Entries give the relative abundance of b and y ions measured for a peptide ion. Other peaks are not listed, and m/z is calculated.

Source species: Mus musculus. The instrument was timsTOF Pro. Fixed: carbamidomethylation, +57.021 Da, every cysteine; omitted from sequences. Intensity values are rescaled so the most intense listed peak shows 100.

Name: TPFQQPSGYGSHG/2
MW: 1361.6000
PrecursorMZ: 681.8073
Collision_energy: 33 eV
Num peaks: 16
300.130 17 y3
346.176 22 b3
357.152 15 y4
474.235 42 b4
520.215 17 y5
577.237 14 y6
602.293 83 b5
664.269 22 y7
699.346 5 b6
761.321 100 y8
786.378 7 b7
843.400 9 b8
889.380 37 y9
1006.463 8 b9
1017.438 10 y10
1063.484 5 b10

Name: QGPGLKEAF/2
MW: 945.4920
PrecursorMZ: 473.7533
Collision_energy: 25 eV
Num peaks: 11
340.162 40 b4
366.166 29 y3
453.246 42 b5
494.261 73 y4
581.341 25 b6
607.345 38 y5
664.366 84 y6
710.383 14 b7
761.419 43 y7
781.420 23 b8
818.441 100 y8

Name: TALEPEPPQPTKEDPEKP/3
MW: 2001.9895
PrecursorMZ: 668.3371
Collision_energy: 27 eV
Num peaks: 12
415.219 38 b4
470.261 19 y4
520.767 100 y9^2+
633.322 57 y11^2+
641.314 33 b6
681.849 46 y12^2+
714.330 67 y6
746.370 29 y13^2+
794.896 81 y14^2+
859.418 64 y15^2+
915.960 56 y16^2+
963.478 100 b9

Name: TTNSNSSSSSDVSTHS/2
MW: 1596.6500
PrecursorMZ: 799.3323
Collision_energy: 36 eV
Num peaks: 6
404.178 96 b4
431.188 100 y4
518.221 77 b5
605.253 53 b6
819.348 100 y8
906.380 90 y9

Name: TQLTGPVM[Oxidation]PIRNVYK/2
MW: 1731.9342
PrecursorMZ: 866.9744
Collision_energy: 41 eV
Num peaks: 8
310.176 45 y2
343.198 71 b3
444.245 78 b4
679.389 100 y5
844.423 18 b8
889.525 98 y7
1036.561 40 y8
1054.560 38 b10

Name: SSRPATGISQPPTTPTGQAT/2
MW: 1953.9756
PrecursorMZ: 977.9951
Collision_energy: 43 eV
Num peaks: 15
331.172 33 b3
376.183 47 y4
499.262 45 b5
574.283 96 y6
600.310 35 b6
657.331 36 b7
675.331 28 y7
770.416 30 b8
776.378 36 y8
857.448 27 b9
873.431 22 y9
970.484 100 y10
985.506 37 b10
1082.559 27 b11
1098.543 32 y11

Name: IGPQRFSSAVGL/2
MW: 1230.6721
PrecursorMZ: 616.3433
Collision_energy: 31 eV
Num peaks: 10
359.229 76 y4
552.325 81 b5
680.361 26 y7
699.394 82 b6
786.426 65 b7
836.462 100 y8
873.458 14 b8
944.495 14 b9
1043.563 72 b10
1100.585 31 b11

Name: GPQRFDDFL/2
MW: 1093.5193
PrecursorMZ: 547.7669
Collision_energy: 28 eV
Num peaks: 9
394.197 16 y3
439.241 62 b4
509.224 29 y4
586.310 23 b5
701.337 12 b6
812.394 22 y6
816.363 100 b7
940.452 21 y7
963.432 43 b8

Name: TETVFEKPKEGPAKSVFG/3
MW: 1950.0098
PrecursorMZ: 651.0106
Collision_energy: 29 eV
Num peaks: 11
332.145 89 b3
578.282 47 b5
622.854 100 y12^2+
623.819 70 b11^2+
687.375 85 y13^2+
707.325 43 b6
760.909 43 y14^2+
762.414 92 y8
810.443 45 y15^2+
860.967 93 y16^2+
864.962 61 b16^2+

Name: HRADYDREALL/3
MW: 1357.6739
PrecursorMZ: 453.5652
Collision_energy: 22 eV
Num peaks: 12
379.664 22 b6^2+
457.715 42 b7^2+
480.231 9 b4
522.236 33 b8^2+
557.755 71 b9^2+
601.367 17 y5
611.315 37 y10^2+
614.297 100 b10^2+
716.394 12 y6
758.322 28 b6
879.457 13 y7
994.484 22 y8

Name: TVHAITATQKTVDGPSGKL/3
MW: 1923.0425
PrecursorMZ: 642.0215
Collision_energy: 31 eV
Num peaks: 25
338.182 6 b3
404.250 37 y4
409.219 21 b4
462.251 53 b9^2+
501.285 45 y10^2+
522.303 40 b5
558.325 57 y6
623.351 34 b6
673.352 49 y7
683.870 53 b13^2+
694.388 14 b7
701.880 55 y14^2+
712.381 45 b14^2+
758.422 49 y15^2+
772.420 28 y8
793.941 30 y16^2+
795.436 38 b8
804.423 35 b16^2+
832.934 28 b17^2+
862.471 100 y17^2+
873.468 35 y9
896.981 74 b18^2+
923.495 28 b9
1001.563 19 y10
1051.589 17 b10